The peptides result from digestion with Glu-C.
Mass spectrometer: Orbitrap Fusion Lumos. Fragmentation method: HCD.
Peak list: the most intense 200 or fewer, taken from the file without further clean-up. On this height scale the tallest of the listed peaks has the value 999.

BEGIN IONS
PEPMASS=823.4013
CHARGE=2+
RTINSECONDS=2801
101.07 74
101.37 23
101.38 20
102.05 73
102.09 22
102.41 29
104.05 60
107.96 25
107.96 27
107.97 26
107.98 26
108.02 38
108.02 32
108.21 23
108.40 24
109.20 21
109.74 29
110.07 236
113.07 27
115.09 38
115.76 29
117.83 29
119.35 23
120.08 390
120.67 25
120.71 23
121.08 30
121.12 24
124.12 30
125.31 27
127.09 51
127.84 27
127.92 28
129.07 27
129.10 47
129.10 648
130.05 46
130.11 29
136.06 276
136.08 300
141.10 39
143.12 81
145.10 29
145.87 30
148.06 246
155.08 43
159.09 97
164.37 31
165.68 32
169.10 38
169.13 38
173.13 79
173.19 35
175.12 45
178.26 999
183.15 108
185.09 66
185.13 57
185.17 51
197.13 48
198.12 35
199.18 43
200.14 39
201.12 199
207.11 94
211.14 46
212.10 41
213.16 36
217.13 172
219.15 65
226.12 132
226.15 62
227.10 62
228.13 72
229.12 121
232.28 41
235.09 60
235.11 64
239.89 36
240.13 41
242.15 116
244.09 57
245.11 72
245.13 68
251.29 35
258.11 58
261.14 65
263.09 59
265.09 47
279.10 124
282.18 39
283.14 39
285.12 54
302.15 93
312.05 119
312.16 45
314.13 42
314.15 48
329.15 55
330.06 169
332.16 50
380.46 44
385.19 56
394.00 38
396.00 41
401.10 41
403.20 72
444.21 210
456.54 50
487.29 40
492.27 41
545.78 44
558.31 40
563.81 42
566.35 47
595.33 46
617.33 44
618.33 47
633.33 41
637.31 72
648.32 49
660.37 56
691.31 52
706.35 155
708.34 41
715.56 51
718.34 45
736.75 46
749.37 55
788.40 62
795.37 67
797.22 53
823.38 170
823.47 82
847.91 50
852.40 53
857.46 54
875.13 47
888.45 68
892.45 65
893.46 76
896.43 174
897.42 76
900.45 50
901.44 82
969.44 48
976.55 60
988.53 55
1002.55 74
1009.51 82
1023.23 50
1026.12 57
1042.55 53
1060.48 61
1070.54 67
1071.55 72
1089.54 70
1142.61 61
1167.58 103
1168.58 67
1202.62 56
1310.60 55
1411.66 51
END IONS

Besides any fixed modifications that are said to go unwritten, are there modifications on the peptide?
No modification to report.

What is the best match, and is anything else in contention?
FSPFGTITSAKVMME 99%

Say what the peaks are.
immonium E (102.05) | immonium M (104.05) | immonium F (120.08) | immonium F 13C (121.08) | y1-H2O+ (130.05) | y1+ (148.06) | a2+ (207.11) | b2+ (235.11) | y2+ (279.10) | b3-H2O+ (314.15) | b3+ (332.16) | b6+ (637.31) | y6-NH3+ (691.31) | y13++ (706.35) | y6+ (708.34) | y7+ (795.37) | y8+ (896.43) | y8+ 13C (897.42) | b10+ (1009.51) | y11+ (1167.58) | y11+ 13C (1168.58)

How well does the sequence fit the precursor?
From the calculated m/z, 823.4019, an error of -0.7 ppm follows.

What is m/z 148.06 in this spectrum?
m/z 148.06 is due to y1+, that is, the last residue (E), charge 1+.